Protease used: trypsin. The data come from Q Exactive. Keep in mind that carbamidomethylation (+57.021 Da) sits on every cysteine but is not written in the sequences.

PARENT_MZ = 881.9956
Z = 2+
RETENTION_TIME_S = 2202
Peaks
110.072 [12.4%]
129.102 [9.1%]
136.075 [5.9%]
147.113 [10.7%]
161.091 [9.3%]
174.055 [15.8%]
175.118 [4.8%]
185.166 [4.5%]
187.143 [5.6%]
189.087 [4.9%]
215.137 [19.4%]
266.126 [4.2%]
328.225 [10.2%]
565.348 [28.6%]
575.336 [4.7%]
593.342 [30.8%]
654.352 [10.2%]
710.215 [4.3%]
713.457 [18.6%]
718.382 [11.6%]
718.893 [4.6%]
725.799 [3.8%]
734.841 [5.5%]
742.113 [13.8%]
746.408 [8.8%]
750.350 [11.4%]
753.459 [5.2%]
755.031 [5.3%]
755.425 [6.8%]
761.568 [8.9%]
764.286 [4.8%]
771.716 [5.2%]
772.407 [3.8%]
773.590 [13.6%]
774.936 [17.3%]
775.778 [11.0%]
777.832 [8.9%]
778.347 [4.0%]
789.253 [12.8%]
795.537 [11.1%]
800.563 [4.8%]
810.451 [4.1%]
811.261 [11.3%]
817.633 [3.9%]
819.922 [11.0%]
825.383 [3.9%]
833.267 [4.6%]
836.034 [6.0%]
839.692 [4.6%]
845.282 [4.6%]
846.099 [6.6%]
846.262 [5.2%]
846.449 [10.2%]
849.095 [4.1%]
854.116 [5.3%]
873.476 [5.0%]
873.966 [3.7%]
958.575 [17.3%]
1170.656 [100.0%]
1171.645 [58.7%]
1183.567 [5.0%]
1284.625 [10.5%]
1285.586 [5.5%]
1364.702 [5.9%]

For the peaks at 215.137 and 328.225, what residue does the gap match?
The gap amounts to 113.088; the matching residue is leucine or isoleucine (L/I) at residue mass 113.084.

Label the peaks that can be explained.
y1 = 175.118, y7 = 746.408, y9 = 958.575, y11 = 1170.656, y12^2 = 654.352, y13 = 1364.702, y14^2 = 718.382, y15^2 = 774.936, b2 = 215.137, b3 = 328.225, b6 = 593.342, b6-18 = 575.336, a2 = 187.143, prec-17^2 = 873.476, internal-AGH = 266.126, Imm-H = 110.072

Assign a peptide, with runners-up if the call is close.
TLLAGHPDIVGAQTLTR
Posterior probability: 99%

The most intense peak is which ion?
mz=1170.656; ion=y11; description=the last 11 residues (PDIVGAQTLTR), charge 1+

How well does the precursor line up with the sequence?
Theoretical m/z 881.9941; mass error +1.7 ppm.